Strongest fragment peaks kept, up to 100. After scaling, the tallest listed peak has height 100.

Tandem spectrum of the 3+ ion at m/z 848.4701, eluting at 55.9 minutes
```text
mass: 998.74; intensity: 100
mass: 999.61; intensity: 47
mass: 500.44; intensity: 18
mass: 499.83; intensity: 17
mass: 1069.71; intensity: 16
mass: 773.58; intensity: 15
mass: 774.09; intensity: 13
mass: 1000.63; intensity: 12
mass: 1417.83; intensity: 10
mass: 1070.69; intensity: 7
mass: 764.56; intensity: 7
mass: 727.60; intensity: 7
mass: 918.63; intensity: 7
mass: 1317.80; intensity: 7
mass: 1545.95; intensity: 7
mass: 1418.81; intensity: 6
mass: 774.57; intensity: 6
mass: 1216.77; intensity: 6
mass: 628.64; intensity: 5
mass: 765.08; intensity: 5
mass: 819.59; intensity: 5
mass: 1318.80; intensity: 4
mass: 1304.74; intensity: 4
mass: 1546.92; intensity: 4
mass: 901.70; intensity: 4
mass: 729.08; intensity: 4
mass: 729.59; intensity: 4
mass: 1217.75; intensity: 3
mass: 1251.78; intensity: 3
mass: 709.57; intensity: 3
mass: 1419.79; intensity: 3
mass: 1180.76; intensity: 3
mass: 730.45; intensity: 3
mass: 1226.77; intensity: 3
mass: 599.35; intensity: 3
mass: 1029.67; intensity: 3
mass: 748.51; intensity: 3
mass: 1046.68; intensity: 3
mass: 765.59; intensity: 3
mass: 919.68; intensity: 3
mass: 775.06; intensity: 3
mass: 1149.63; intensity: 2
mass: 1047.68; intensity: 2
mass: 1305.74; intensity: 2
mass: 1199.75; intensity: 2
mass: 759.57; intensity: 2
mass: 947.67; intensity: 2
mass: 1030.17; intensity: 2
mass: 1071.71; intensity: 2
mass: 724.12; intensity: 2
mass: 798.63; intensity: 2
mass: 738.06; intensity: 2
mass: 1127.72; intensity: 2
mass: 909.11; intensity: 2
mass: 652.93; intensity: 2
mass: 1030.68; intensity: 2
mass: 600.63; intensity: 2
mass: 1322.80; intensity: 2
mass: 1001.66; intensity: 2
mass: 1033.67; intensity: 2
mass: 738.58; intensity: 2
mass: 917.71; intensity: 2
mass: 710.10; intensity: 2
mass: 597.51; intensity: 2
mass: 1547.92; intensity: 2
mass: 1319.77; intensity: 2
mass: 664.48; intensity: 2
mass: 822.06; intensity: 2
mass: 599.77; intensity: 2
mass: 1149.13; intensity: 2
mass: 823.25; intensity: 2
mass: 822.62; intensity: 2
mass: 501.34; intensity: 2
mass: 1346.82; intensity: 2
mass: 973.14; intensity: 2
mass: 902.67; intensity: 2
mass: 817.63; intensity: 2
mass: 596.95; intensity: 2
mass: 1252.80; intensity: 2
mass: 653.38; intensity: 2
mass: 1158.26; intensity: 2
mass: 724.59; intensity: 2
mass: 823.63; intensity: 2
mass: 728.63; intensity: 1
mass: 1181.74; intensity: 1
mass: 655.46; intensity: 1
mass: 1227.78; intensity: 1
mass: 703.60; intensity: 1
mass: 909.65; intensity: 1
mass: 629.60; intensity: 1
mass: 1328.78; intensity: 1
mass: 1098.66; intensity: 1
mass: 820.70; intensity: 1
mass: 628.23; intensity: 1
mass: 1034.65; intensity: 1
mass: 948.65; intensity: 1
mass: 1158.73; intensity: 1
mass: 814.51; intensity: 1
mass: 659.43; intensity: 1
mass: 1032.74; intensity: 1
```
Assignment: VETGVLKPGM[Oxidation]VVTFAPPNLTTEVK
Confidence: highly likely
Not ruled out: VETGVLKP[Oxidation]GMVVTFAPPNLTTEVK (less likely)
The peaks do not settle the modification site.
Modified residues: oxidation on M10; Calculated monoisotopic mass: 2542.3717 Da; Mass error: +6.6 ppm; Neutral mass: 2542.388 Da; Residues the ladder does not order: V1-V5, L6-K7, P8-V12, P17-K24
Labelled peaks (best match):
499.83: y9^2+
727.60: b7
728.63: b7 M+1
738.06: b14^2+
764.56: b15-H2O^2+
773.58: b15^2+
901.70: y8
902.67: y8 M+1
918.63: b18-H2O^2+
998.74: y9
999.61: y9 M+1
1029.67: y19^2+
1069.71: y10
1070.69: y10 M+1
1216.77: y11
1217.75: y11 M+1
1226.77: b12
1227.78: b12 M+1
1317.80: y12
1318.80: y12 M+1
1545.95: b15
1546.92: b15 M+1

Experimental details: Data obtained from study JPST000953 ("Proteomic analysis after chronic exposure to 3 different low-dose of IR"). The sample: organism: Oryzias latipes; material: whole body. Proteins were cut into peptides with trypsin. Expect fragment mass errors of up to 0.5 m/z.